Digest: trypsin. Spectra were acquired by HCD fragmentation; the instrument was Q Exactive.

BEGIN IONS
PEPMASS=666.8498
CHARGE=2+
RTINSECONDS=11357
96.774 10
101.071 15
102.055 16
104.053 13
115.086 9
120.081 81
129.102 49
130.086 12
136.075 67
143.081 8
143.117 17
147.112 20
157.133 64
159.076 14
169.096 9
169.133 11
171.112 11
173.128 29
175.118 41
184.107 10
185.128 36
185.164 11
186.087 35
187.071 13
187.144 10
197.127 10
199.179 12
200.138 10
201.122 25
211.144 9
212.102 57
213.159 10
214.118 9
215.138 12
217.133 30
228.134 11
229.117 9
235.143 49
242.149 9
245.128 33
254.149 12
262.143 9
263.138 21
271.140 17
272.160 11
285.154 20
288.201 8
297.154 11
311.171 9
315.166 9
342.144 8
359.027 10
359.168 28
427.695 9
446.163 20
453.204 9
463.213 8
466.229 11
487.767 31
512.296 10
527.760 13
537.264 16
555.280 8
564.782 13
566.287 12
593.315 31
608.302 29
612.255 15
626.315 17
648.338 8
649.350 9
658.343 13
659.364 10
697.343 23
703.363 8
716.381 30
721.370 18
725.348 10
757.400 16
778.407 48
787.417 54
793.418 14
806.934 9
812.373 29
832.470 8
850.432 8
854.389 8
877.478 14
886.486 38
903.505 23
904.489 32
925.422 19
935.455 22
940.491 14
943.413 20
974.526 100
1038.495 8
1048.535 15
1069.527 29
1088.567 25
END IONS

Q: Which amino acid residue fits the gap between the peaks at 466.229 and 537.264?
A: Gap: 71.035 | Match: alanine (A) | Residue mass: 71.037

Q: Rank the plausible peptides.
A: {"FPNPVGLAAGFDK": 0.99}

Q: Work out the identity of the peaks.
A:
immonium F 120.081
y1-H2O 129.102
y1-NH3 130.086
y1 147.112
a2 217.133
GLA internal 242.149
b2 245.128
PVG internal 254.149
NPV internal 311.171
b3-NH3 342.144
b3 359.168
y4 466.229
y10^2+ 487.767
y5 537.264
y12^2+ 593.315
y6 608.302
y8 778.407
y9 877.478
y10 974.526
y11 1088.567

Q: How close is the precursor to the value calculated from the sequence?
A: -1.8 ppm, based on a calculated m/z of 666.8510.

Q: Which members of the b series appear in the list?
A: b2 and b3.

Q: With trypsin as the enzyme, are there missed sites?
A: No.

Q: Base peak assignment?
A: Peak at m/z 974.526, assigned y10: the last 10 residues (PVGLAAGFDK), charge 1+.